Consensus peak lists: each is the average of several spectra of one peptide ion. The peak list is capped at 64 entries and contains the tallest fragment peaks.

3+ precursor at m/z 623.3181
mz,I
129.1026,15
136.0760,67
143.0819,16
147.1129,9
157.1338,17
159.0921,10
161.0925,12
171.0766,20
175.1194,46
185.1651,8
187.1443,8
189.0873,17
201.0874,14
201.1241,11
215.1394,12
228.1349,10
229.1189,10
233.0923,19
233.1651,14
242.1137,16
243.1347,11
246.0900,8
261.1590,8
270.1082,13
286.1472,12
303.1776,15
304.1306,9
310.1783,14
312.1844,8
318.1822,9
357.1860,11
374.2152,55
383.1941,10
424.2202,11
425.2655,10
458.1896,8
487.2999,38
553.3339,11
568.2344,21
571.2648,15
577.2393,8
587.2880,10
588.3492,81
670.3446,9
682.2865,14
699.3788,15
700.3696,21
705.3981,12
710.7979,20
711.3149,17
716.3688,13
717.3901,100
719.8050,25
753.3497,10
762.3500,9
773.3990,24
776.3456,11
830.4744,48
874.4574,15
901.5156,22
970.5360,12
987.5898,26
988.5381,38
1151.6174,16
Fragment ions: 175.1194 y1 +R | 303.1776 y2 +Q | 374.2152 y3 +A | 487.2999 y4 +L | 588.3492 y5 +T | 717.3901 y6 +E | 830.4744 y7 +L | 901.5156 y8 +A | 988.5381 y9 +S | 189.0873 b2 +ST | 357.1860 y3-NH3 | 699.3788 y6-H2O | 700.3696 y6-NH3 | 970.5360 y9-H2O | 171.0766 b2-H2O | 242.1137 b3-H2O | 458.1896 b5-H2O | 670.3446 b7-H2O | 161.0925 a2 | 187.1443 internal TL-CO | 201.0874 internal AE | 201.1241 internal SI | 215.1394 internal TL | 243.1347 internal LE | 136.0760 imm. Y
Rank 1: STAESIVY[+28.9902]SALETLAQR
Est. probability: 99%
PTMs: nitrosylation on Y8 | Share of listed intensity explained: 58% | Backbone bonds with an ion: 10 of 16 | Protein match: Small ribosomal subunit protein uS7 (rpsG, P02359) | Protein positions: 37-53 | Order not fixed by the main ion series: S1-T2, A3-Y8

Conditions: Derived from Escherichia coli. MS2 fragmentation method: HCD.